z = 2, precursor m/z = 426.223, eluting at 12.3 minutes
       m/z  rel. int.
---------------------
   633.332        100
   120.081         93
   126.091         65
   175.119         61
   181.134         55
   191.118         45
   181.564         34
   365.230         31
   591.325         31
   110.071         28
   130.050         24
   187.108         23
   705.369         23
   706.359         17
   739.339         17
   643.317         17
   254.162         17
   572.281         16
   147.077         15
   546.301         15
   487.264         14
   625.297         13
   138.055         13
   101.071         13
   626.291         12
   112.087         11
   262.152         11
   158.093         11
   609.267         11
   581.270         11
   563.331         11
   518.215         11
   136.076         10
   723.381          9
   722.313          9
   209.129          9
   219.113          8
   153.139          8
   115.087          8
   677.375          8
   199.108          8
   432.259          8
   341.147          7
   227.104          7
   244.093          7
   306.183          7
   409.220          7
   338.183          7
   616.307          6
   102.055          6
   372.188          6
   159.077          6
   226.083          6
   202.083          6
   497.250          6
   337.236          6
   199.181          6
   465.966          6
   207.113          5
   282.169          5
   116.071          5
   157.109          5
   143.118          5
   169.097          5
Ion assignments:
y1: 175.119
y2: 262.152
y3: 432.259
y4: 546.301
y5: 633.332
b2: 219.113
y1-H2O: 157.109
y1-NH3: 158.093
y5-NH3: 616.307
b5-H2O: 572.281
a2: 191.118
int SNK(ac): 372.188
Imm-R-NH3: 112.087
Imm-F: 120.081
Imm-K(ac)-NH3: 126.091
Imm-K(ac): 143.118
ID: AFSNK(ac)SR (prob. 99%)
PTMs: acetylation on K5
Matched intensity: 43%
Backbone bonds with an ion: 5 of 6
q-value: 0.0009
Protein: Peroxisomal membrane protein PEX17 (PEX17, P40155)
Species: Saccharomyces cerevisiae
Measured neutral mass: 850.431 Da
Order not shown by the fragments: A1-F2

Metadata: The biological source of the sample is Saccharomyces cerevisiae. Conditions of this sample: material: cells; medium: medium lacking leucine and uracil. Protease for the digest: trypsin. The instrument in this experiment was Orbitrap Eclipse; ions were fragmented by HCD.